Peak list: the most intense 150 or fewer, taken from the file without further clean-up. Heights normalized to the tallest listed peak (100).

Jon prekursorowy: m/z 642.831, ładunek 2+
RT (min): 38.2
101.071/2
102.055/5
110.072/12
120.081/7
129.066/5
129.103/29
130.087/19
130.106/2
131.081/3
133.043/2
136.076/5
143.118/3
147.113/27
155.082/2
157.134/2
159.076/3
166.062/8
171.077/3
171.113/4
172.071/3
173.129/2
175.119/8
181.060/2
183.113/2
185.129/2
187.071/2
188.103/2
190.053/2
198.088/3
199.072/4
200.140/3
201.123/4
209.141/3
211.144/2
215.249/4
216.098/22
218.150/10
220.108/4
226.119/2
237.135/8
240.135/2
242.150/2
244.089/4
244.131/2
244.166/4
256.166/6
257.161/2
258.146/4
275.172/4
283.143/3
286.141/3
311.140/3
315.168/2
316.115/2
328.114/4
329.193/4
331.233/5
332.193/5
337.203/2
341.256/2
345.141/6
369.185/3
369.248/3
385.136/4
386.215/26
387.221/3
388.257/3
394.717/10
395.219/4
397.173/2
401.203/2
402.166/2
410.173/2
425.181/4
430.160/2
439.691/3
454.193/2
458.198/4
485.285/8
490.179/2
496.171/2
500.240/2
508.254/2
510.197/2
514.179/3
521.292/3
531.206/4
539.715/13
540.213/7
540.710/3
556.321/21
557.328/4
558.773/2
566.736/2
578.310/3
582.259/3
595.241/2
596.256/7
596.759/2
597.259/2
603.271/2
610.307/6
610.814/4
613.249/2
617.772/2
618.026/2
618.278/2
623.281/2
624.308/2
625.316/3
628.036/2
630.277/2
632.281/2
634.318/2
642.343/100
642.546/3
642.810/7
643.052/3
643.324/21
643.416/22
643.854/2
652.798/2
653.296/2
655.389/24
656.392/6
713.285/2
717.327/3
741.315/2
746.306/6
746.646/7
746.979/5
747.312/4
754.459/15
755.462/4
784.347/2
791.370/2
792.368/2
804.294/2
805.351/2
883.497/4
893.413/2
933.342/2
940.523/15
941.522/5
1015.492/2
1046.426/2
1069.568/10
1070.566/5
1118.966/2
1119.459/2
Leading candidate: TNEGEVVAVGPGR (99%)
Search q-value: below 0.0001; From protein: Uncharacterized protein (Esi_0000_0403, D8LBE6); Organism: Ectocarpus siliculosus; Precursor neutral mass: 1283.647 Da; Order taken from the database: T1-N2, P11-G12
Annotated peaks:
102.055  Imm-E
175.119  y1
188.103  a2
198.088  b2-H2O
199.072  b2-NH3
216.098  b2
286.141  int GEV
316.115  int EGE
328.114  b3-NH3
329.193  y3
345.141  b3
369.185  y4-NH3
369.248  int VVAV
385.136  b4-NH3
386.215  y4
387.221  y4 M+1
402.166  b4
430.160  int NEGE
485.285  y5
514.179  b5-NH3
531.206  b5
556.321  y6
557.328  y6 M+1
613.249  b6-NH3
630.277  b6
634.318  p-NH3++
655.389  y7
656.392  y7 M+1
754.459  y8
755.462  y8 M+1
883.497  y9
940.523  y10
941.522  y10 M+1
1069.568  y11
1070.566  y11 M+1

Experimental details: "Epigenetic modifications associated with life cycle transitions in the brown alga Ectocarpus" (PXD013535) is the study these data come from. The sample is from Ectocarpus siliculosus. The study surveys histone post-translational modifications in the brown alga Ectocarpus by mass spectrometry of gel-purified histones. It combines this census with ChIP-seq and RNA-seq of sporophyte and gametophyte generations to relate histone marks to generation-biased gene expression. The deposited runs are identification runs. Recorded for this sample: strain: Ec32; material: histones from isolated nuclei; extract: acid-extracted histones, SDS-PAGE gel band, protease digest. Peptides were produced with trypsin as the protease. How were the spectra acquired? On Q Exactive HF-X, using HCD.